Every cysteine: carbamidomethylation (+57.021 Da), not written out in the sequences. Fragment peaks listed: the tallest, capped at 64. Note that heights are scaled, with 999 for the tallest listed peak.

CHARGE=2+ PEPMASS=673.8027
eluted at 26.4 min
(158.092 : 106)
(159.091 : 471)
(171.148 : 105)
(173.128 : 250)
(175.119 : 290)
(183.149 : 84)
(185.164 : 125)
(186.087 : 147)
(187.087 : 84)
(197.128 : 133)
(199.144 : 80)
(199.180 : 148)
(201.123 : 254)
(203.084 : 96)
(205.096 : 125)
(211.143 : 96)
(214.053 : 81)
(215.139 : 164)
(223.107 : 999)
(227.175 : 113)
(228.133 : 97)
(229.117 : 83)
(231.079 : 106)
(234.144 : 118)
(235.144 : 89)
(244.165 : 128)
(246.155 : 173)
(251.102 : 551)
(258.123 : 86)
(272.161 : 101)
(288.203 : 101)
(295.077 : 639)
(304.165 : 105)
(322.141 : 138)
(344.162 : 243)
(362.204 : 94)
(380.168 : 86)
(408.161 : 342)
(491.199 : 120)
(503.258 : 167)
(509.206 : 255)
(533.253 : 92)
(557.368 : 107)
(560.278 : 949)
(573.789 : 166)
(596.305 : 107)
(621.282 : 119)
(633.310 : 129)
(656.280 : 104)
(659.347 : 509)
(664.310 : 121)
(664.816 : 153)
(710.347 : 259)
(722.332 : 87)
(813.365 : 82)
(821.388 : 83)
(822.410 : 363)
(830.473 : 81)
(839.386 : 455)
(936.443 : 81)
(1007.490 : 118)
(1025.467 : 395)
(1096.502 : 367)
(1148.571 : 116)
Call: SYAWENSFQSK
ID confidence: secure, 99%
Also possible: none close
Modified residues: none | Theoretical neutral mass: 1345.5939 Da
Fragment annotation:
(158.092 : 106) <unassigned>
(159.091 : 471) <imm(W)>
(171.148 : 105) <unassigned>
(173.128 : 250) <unassigned>
(175.119 : 290) <unassigned>
(183.149 : 84) <unassigned>
(185.164 : 125) <unassigned>
(186.087 : 147) <unassigned>
(187.087 : 84) <unassigned>
(197.128 : 133) <unassigned>
(199.144 : 80) <unassigned>
(199.180 : 148) <unassigned>
(201.123 : 254) <unassigned>
(203.084 : 96) <unassigned>
(205.096 : 125) <unassigned>
(211.143 : 96) <unassigned>
(214.053 : 81) <unassigned>
(215.139 : 164) <unassigned>
(223.107 : 999) <a2>
(227.175 : 113) <unassigned>
(228.133 : 97) <unassigned>
(229.117 : 83) <unassigned>
(231.079 : 106) <unassigned>
(234.144 : 118) <y2>
(235.144 : 89) <unassigned>
(244.165 : 128) <unassigned>
(246.155 : 173) <unassigned>
(251.102 : 551) <b2>
(258.123 : 86) <unassigned>
(272.161 : 101) <unassigned>
(288.203 : 101) <unassigned>
(295.077 : 639) <unassigned>
(304.165 : 105) <unassigned>
(322.141 : 138) <b3>
(344.162 : 243) <unassigned>
(362.204 : 94) <y3>
(380.168 : 86) <unassigned>
(408.161 : 342) <unassigned>
(491.199 : 120) <unassigned>
(503.258 : 167) <unassigned>
(509.206 : 255) <unassigned>
(533.253 : 92) <unassigned>
(557.368 : 107) <unassigned>
(560.278 : 949) <unassigned>
(573.789 : 166) <unassigned>
(596.305 : 107) <y5>
(621.282 : 119) <y10-H2O++>
(633.310 : 129) <unassigned>
(656.280 : 104) <unassigned>
(659.347 : 509) <unassigned>
(664.310 : 121) <unassigned>
(664.816 : 153) <unassigned>
(710.347 : 259) <y6>
(722.332 : 87) <unassigned>
(813.365 : 82) <unassigned>
(821.388 : 83) <y7-H2O>
(822.410 : 363) <unassigned>
(830.473 : 81) <unassigned>
(839.386 : 455) <y7>
(936.443 : 81) <unassigned>
(1007.490 : 118) <unassigned>
(1025.467 : 395) <y8>
(1096.502 : 367) <y9>
(1148.571 : 116) <unassigned>

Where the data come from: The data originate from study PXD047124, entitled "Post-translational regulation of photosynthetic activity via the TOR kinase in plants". organism=Nicotiana benthamiana. Experimental condition: material: leaf; treatment: biotin labelling; time: 30 min; extract: streptavidin enrichment of biotinylated proteins. For digestion, trypsin was used. Run on Q Exactive, fragmented with HCD.